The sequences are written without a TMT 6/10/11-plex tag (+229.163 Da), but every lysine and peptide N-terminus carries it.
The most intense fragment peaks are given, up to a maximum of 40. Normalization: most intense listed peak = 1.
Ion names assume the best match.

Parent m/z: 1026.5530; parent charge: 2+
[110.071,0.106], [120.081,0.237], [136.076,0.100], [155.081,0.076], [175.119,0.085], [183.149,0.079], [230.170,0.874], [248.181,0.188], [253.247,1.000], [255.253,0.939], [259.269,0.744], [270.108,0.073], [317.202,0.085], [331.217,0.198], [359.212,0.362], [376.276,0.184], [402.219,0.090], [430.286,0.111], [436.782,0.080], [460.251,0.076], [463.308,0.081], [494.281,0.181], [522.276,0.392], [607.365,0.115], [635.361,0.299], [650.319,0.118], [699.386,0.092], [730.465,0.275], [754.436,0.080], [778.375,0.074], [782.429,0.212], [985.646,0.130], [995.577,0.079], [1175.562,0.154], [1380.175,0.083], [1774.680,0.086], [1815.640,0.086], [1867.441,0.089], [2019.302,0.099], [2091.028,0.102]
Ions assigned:
120.08,imm F
136.08,imm Y
230.17,cleaved tag
331.22,a1
359.21,b1
376.28,y1
463.31,y2
494.28,a2
522.28,b2
607.37,a3
635.36,b3
730.47,y5
754.44,a4
782.43,b4
1175.56,b7
Match: EYIFFMDFPGLSK
Confidence in the match: 0.99
Monoisotopic mass: 2051.0844 Da
Precursor error: +3.4 ppm
Explained intensity: 44%
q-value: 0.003
Organism: Pisum sativum
Measured neutral mass: 2051.091 Da
Order not shown by the fragments: F5-D7, P9-L11

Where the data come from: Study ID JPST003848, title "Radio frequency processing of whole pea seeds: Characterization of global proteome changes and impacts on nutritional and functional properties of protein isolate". Organism(s): Lathyrus oleraceus subsp. oleraceus. Sample details: material: seed protein isolate. Cleaved with trypsin. These spectra were measured on Q Exactive.